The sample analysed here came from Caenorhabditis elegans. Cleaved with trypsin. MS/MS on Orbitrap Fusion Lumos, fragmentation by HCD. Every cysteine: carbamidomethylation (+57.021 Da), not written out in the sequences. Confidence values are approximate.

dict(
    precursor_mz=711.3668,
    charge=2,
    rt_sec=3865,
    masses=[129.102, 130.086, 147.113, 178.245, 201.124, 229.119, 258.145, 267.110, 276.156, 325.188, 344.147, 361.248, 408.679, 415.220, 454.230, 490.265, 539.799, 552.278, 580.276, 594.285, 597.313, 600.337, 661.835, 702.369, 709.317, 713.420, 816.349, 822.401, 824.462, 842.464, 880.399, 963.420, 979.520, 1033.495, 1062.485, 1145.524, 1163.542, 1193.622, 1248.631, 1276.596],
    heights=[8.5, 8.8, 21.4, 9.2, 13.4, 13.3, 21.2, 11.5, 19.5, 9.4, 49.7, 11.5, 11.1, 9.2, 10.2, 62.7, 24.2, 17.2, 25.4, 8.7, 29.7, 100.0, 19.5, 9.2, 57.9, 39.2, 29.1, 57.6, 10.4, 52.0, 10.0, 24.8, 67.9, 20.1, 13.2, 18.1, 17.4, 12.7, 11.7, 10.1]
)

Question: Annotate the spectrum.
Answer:
y1: 147.113
y2: 276.156
y6: 600.337
y7: 713.420
y8: 842.464
y9: 979.520
y9^2: 490.265
y10^2: 539.799
y11: 1193.622
y11^2: 597.313
y12^2: 661.835
b2: 229.119
b3: 344.147
b5: 580.276
b6: 709.317
b7: 822.401
b10: 1033.495
y1-H2O: 129.102
y1-NH3: 130.086
y2-H2O: 258.145
a2: 201.124
a5: 552.278
precursor-H2O^2: 702.369
internal-HE: 267.110
internal-LPGG: 325.188
internal-PGGIE: 454.230

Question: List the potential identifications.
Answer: VEDVHELPGGIEK
Posterior probability: 99%
Other contenders: none in contention

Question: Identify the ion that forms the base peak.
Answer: The m/z 600.337 peak is y6, meaning the last 6 residues (PGGIEK), charge 1+.

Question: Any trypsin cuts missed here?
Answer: No missed sites.

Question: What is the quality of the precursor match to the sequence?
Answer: Calculated m/z: 711.3672; error: -0.5 ppm.

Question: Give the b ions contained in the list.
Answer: b2, b3, b5, b6, b7 and b10.